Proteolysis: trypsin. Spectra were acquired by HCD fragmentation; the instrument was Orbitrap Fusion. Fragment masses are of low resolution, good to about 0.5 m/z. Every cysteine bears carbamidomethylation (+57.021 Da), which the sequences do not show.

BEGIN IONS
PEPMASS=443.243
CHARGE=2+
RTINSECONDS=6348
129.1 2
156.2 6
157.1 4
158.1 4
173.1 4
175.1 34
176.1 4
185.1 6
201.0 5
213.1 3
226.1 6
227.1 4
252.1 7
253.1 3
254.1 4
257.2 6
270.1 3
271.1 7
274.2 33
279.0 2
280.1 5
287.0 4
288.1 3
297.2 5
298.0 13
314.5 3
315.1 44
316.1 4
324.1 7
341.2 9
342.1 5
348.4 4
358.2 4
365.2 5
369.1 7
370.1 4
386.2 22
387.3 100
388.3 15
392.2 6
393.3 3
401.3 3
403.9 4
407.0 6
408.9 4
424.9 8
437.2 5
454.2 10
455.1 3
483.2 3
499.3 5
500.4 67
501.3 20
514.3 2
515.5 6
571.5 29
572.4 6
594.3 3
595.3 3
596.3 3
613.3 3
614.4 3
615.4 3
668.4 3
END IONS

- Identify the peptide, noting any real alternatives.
  KAADLPDR
Posterior probability: 0.99
Other candidates: none in contention

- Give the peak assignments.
  387.3,y3
500.4,y4
175.1,y1
386.2,b4
501.3,y4 13C
388.3,y3 13C
271.1,b3
499.3,b5
254.1,b3-NH3
596.3,b6

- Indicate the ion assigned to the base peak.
  m/z 387.3 is y3: the last 3 residues (PDR), charge 1+.

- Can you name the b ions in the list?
  b3, b4, b5 and b6.

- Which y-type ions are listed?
  y1, y3 and y4.